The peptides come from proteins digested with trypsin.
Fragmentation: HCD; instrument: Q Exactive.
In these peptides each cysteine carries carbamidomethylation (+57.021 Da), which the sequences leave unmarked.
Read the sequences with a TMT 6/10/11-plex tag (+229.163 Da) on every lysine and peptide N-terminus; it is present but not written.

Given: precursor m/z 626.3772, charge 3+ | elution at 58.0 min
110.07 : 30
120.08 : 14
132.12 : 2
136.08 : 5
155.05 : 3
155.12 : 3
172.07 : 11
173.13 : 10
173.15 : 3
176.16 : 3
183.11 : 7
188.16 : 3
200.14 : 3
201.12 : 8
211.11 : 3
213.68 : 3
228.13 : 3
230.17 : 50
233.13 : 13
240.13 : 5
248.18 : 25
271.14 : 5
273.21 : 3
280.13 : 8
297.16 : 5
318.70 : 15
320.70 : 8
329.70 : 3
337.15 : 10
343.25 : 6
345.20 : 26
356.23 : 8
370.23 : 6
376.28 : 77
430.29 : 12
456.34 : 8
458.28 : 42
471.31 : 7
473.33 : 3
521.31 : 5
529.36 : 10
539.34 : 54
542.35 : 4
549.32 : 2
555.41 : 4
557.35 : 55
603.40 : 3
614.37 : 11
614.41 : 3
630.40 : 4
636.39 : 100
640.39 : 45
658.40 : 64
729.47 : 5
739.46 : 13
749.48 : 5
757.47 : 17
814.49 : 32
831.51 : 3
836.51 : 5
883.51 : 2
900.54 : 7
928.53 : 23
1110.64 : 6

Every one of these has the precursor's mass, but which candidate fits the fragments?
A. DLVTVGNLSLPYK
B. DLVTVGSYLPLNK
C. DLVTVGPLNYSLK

Candidate A, DLVTVGNLSLPYK.

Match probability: 99%
Ions assigned: y3 at 636.39 | y1 at 376.28 | b4 at 658.40 | b3 at 557.35 | y2 at 539.34 | tag ion at 230.17 | b4-18 at 640.39 | b2 at 458.28 | b6 at 814.49 | b1 at 345.20 | b7 at 928.53 | b5 at 757.47 | y3(2+) at 318.70 | b5-18 at 739.46 | a2 at 430.29 | int. GN at 172.07 | a3 at 529.36 | int. VT-28 at 173.13 | int. VT at 201.12 | int. VT-18 at 183.11 | a7 at 900.54 | b9-18 at 1110.64 | y5 at 836.51 | imm. Y at 136.08 | y4 at 749.48 | int. VGN at 271.14 | a5 at 729.47 | a4 at 630.40 | int. NL-28 at 200.14 | int. NL at 228.13